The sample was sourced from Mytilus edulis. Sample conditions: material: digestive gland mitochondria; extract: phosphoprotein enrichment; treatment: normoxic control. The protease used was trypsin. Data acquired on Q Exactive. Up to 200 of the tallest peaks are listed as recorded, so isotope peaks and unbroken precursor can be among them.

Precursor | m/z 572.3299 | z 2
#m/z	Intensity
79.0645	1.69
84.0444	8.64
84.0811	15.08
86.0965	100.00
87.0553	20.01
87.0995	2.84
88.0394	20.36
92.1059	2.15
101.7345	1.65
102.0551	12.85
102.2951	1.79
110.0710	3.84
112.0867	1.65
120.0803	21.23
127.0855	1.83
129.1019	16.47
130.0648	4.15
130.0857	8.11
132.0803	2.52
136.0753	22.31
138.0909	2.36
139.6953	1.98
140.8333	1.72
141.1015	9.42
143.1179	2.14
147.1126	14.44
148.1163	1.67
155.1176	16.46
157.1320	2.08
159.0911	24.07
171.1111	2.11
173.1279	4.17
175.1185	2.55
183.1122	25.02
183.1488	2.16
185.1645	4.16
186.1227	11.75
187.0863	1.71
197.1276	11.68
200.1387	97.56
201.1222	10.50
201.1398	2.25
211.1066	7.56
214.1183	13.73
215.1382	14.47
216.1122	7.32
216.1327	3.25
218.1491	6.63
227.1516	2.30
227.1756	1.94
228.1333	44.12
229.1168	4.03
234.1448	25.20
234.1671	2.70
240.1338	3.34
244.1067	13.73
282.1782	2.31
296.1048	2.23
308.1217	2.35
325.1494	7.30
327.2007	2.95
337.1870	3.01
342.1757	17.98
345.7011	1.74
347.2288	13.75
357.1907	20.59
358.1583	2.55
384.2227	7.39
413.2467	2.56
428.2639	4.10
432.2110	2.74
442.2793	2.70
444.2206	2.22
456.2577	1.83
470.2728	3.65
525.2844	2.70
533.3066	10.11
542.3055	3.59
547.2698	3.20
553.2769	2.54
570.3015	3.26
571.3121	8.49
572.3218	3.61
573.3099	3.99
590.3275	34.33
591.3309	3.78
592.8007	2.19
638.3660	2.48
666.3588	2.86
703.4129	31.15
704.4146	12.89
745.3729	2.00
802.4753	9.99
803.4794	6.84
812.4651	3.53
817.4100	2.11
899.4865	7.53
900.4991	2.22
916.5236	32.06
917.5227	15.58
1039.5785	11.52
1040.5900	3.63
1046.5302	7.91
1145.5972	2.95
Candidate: NLNVIGWLSK - near certain
Mods: none; Precursor error: +0.4 ppm; Matched intensity: 70%; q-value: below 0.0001; Protein: ALDH (MEDL_23986, A0A8S3RKC7)
Assignments: immonium K-NH3 84.0811; immonium L/I 86.0965; a1 87.0553; immonium L/I isotope 87.0995; y1-H2O 129.1019; y1-NH3 130.0857; int IG-CO 143.1179; y1 147.1126; y1 isotope 148.1163; immonium W 159.0911; int IG 171.1111; int LS-CO 173.1279; int LS-H2O 183.1122; int NV-CO 186.1227; a2 200.1387; int LS 201.1222; a2 isotope 201.1398; b2-NH3 211.1066; int NV 214.1183; int GW-CO 216.1122; y2-H2O 216.1327; b2 228.1333; y2 234.1448; int GW 244.1067; b3-NH3 325.1494; int LNV 327.2007; b3 342.1757; y3 347.2288; int IGW 357.1907; int NVIG 384.2227; int GWLS 444.2206; int VIGW 456.2577; int IGWL 470.2728; y4 533.3066; y5 590.3275; y5 isotope 591.3309; y6 703.4129; y6 isotope 704.4146; y7 802.4753; y7 isotope 803.4794; y8-NH3 899.4865; y8 916.5236; y8 isotope 917.5227